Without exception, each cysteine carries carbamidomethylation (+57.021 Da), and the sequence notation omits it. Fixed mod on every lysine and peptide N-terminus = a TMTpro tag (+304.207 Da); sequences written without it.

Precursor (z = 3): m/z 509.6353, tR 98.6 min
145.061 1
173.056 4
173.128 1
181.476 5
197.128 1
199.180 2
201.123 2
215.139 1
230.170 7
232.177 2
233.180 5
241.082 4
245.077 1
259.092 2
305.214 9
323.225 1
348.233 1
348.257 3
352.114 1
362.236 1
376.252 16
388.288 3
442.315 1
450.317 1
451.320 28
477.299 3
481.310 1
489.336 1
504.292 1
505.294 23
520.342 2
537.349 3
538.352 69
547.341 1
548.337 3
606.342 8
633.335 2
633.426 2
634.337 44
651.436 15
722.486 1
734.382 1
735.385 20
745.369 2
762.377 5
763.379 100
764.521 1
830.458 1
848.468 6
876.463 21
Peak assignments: 451.320 y1 +K; 538.352 y2 +S; 651.436 y3 +L; 764.521 y4 +L; 376.252 b1 +A; 505.294 b2 +E; 634.337 b3 +E; 763.379 b4 +E; 876.463 b5 +L; 520.342 y2-H2O; 633.426 y3-H2O; 745.369 b4-H2O; 348.257 a1; 477.299 a2; 606.342 a3; 735.385 a4; 848.468 a5; 173.128 internal LS-CO; 201.123 internal LS; 241.082 internal EE-H2O; 259.092 internal EE; 305.214 intact tag
ID: AEEELLSK (secure)
Elemental formula: C55[13C]14H117N11[15N]4O22
Share of listed intensity explained: 86%
Cleavages seen: 7 of 7
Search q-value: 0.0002
Protein: MAP7 domain-containing protein 2 (Map7d2, A2AG50)
Neutral mass: 1525.884 Da

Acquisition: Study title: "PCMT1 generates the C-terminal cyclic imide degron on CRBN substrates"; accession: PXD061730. The study's record names Homo sapiens and Mus musculus. Sample details: run type: fraction series; material: hippocampus; tmt channels: wild type and Crbn knockout mice (4 each); fraction: 14. Peptides were produced with trypsin as the protease. MS/MS on Orbitrap Eclipse, fragmentation by HCD.